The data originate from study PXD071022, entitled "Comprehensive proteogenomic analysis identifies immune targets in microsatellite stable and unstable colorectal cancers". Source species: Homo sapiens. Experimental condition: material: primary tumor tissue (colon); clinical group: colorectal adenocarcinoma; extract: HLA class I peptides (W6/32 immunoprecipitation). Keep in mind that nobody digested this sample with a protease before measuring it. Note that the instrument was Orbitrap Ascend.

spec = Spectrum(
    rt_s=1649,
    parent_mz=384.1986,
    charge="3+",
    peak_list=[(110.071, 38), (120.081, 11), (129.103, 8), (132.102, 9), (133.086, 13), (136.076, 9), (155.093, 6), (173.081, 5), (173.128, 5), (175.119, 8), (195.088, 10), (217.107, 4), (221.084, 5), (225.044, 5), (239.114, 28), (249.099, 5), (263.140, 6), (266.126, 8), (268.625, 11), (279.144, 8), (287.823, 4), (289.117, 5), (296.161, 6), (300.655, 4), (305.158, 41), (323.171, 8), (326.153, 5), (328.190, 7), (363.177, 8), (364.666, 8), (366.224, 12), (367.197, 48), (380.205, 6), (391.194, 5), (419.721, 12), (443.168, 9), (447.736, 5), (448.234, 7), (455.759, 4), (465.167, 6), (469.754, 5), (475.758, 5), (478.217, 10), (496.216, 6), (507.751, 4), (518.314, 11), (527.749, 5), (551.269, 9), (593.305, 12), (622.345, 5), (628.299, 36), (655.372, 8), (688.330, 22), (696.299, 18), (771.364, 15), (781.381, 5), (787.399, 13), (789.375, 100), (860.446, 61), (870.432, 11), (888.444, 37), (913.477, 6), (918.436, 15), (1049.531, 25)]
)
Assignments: {"132.102": "y1+ +L", "263.140": "y2+ +M", "518.314": "y4+ +RV", "655.372": "y5+ +H", "328.190": "y5++", "1049.531": "y8+ +HQE", "239.114": "b2+ +TH", "496.216": "b4+ +QE", "789.375": "b6+ +HR", "888.444": "b7+ +V", "447.736": "y7-H2O++", "771.364": "b6-H2O+", "870.432": "b7-H2O+", "860.446": "a7+", "551.269": "int(QEHR)", "110.071": "immonium H"}
What it could be:
- THQEHRVML - 0.99
Mods: none | Molecular formula: C48H79N17O14S | Explained intensity: 44% | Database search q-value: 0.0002 | Taxon: Homo sapiens | Measured neutral mass: 1149.574 Da | Order not fixed by the main ion series: Q3-E4